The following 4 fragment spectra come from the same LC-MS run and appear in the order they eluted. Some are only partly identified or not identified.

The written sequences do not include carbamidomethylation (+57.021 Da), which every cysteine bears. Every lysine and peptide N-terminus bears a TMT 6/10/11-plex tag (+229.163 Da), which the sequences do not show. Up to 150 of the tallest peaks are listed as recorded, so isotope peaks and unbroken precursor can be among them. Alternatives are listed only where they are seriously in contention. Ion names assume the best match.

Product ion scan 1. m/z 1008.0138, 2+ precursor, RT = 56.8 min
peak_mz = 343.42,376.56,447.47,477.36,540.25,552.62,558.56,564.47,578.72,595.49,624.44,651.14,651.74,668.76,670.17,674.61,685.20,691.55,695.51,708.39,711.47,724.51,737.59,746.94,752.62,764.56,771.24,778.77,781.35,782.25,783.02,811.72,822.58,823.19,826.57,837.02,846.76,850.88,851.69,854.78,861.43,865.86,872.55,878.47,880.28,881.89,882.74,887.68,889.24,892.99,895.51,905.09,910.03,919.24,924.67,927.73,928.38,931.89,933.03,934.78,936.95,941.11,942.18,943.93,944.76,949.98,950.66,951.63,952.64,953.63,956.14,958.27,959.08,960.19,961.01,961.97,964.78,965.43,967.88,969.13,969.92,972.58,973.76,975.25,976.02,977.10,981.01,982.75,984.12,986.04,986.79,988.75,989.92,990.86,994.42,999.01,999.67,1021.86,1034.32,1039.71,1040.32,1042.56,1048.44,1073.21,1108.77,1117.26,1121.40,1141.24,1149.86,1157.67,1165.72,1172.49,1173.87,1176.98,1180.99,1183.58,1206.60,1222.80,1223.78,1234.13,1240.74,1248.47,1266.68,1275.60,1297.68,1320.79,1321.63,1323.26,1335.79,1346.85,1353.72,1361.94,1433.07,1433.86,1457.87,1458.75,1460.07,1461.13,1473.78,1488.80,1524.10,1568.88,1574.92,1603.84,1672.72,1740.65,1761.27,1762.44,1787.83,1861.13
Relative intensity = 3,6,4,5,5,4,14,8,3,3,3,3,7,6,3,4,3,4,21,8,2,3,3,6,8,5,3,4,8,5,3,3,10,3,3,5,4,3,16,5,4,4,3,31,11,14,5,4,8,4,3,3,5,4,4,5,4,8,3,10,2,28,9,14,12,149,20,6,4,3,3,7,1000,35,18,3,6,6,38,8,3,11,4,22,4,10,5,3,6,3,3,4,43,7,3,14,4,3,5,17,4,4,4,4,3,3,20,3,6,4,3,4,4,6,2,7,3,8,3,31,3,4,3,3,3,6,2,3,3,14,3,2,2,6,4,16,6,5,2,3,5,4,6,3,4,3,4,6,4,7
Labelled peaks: 959.08 (precursor-H3PO4^2); 878.47 (b7-H3PO4); 695.51 (b4)
ID: ISQHGGS(ph)STSLSSTK (60%); ISQHGGSST(ph)SLSSTK (10%); ISQHGGSS(ph)TSLSSTK (5%); something unlisted (25%)
Positional isomers that this scan does not fully resolve.

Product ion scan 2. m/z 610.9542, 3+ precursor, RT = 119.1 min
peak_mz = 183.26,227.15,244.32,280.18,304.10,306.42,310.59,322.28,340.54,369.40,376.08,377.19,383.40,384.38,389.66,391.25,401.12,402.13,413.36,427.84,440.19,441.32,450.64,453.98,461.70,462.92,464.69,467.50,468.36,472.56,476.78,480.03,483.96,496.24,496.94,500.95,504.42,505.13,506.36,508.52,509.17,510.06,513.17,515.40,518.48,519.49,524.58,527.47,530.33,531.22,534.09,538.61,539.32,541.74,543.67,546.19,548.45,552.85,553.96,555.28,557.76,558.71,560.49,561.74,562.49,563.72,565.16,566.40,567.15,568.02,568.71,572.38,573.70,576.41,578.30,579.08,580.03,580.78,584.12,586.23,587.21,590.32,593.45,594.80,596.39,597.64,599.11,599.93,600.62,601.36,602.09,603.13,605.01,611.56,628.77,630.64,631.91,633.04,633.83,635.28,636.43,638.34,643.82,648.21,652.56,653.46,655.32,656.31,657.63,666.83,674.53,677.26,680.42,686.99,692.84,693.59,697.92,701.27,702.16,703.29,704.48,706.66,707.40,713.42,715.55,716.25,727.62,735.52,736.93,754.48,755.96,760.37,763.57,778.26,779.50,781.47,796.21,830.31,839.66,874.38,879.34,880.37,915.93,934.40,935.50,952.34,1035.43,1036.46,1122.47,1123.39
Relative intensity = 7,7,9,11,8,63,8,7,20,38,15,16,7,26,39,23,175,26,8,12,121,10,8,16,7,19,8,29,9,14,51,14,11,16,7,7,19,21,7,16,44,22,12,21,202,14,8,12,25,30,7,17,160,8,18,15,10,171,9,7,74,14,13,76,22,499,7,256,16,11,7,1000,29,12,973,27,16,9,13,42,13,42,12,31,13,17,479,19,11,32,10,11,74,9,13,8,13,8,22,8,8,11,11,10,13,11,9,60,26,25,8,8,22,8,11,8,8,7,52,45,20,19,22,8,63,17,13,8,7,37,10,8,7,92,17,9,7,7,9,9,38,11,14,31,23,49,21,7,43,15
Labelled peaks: 578.30 (precursor-H3PO4^3); 518.48 (b7-H2O^2); 401.12 (y3); 539.32 (y9^2); 440.19 (y7^2); 778.26 (y6); 561.74 (b8-H3PO4^2); 656.31 (b4-H3PO4); 476.78 (b6^2); 952.34 (b6); 1122.47 (b8-H3PO4); 389.66 (y6^2); 879.34 (y7); 754.48 (b4); 934.40 (b6-H2O); 402.13 (y3 13C); 666.83 (b10-H3PO4^2); 935.50 (b6-H2O 13C); 391.25 (y7-H3PO4^2); 1035.43 (b7-H2O); 1123.39 (b8-H3PO4 13C); 880.37 (y7 13C); 1036.46 (b7-H2O 13C)
ID: LETT(ph)PTTS(ph)PLPER (80%); LET(ph)TPTTS(ph)PLPER (15%)
Positional isomers that this scan does not fully resolve.

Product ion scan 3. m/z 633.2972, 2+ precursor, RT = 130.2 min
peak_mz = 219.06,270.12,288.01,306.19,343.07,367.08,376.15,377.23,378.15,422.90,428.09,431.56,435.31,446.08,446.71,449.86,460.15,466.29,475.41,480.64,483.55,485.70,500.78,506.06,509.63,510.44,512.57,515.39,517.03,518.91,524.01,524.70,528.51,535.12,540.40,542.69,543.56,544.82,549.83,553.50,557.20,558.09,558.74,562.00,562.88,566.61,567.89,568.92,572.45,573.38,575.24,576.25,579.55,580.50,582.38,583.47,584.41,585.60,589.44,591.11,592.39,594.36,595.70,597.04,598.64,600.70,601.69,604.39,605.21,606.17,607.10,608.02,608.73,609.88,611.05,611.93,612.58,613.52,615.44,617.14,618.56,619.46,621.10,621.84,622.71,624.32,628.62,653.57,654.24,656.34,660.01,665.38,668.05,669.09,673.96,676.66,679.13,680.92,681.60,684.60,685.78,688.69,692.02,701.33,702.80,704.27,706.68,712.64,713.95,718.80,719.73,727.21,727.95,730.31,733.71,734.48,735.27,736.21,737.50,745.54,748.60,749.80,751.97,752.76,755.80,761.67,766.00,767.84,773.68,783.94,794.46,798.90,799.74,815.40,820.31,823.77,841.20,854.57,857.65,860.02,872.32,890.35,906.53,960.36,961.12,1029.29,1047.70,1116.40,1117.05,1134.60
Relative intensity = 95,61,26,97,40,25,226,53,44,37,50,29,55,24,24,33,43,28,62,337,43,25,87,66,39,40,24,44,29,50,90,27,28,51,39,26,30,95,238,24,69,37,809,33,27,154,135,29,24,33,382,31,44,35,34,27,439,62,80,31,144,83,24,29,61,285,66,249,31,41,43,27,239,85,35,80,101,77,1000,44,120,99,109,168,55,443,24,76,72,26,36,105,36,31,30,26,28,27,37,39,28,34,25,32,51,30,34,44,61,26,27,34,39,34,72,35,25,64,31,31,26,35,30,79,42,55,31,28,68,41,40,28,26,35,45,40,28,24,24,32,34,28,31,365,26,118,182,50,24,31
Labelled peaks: 624.32 (precursor-H2O^2); 584.41 (precursor-H3PO4^2); 960.36 (b6); 1047.70 (b7); 306.19 (y3); 219.06 (y2); 435.31 (y4); 1134.60 (b8)
ID: VATS(ph)YESSL (50%); VAT(ph)SYESSL (45%)
Positional isomers that this scan does not fully resolve.

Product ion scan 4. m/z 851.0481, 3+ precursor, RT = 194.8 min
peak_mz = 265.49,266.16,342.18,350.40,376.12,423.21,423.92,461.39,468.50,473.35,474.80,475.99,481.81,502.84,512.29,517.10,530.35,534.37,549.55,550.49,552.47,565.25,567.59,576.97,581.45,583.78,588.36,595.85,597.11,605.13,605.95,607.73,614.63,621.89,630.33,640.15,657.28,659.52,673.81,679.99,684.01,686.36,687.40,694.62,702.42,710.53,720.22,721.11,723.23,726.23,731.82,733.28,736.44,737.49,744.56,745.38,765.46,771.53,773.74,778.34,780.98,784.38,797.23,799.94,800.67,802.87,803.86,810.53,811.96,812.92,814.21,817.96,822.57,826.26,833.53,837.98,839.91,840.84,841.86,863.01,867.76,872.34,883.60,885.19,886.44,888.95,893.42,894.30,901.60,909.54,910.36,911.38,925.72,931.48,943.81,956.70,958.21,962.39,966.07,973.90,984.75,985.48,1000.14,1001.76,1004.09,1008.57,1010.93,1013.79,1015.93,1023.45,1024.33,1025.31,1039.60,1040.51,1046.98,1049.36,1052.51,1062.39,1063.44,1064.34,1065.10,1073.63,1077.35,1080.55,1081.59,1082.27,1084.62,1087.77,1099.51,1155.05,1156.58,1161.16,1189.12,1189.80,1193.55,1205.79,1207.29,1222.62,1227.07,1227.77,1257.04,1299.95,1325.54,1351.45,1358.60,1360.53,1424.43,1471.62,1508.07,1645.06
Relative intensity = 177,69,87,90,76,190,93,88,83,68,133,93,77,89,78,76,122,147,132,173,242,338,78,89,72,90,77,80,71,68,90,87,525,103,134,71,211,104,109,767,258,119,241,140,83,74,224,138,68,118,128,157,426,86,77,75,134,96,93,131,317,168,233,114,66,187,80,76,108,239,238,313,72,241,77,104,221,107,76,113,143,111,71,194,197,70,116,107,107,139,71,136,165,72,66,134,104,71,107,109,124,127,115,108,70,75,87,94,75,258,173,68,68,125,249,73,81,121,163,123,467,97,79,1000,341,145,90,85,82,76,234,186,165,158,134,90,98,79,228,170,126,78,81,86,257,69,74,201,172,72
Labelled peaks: 1080.55 (y9); 679.99 (b10^2); 1065.10 (b17^2); 736.44 (b11^2); 1081.59 (y9 13C); 817.96 (precursor-H3PO4^3); 1023.45 (y8); 1358.60 (b10); 687.40 (b11-H3PO4^2); 1471.62 (b11); 886.44 (b14^2); 885.19 (y15^2); 423.21 (y3); 1024.33 (y8 13C); 1189.12 (b19^2); 1063.44 (y9-NH3); 909.54 (y7); 1193.55 (y10); 985.48 (b7); 1064.34 (y9-NH3 13C); 686.36 (b4); 1052.51 (y18^2); 512.29 (y8^2); 588.36 (b4-H3PO4); 1015.93 (b17-H3PO4^2); 910.36 (y7 13C); 943.81 (b15^2)
ID: SMS(ph)APSDLEMIGNEDLEFTR (45%); SMSAPS(ph)DLEMIGNEDLEFTR (30%); S(ph)MSAPSDLEMIGNEDLEFTR (25%)
Positional isomers that this scan does not fully resolve.

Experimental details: Sampled organism(s): Mus musculus. The study asks how striatal RasGRP1 contributes to L-DOPA-induced dyskinesia in a 6-hydroxydopamine lesioned mouse model of Parkinson disease. Striatum from wild type and RasGRP1 knockout mice treated with L-DOPA was analysed by TMT-labelled phosphoproteomics, with both genotypes multiplexed in each plex. Recorded for this sample: material: striatum; treatment: L-DOPA; extract: phosphopeptide enrichment (Fe-NTA). Proteolysis: trypsin. Which instrument and fragmentation? Orbitrap Fusion and CID. The fragment scans are low resolution (about ±0.5 m/z).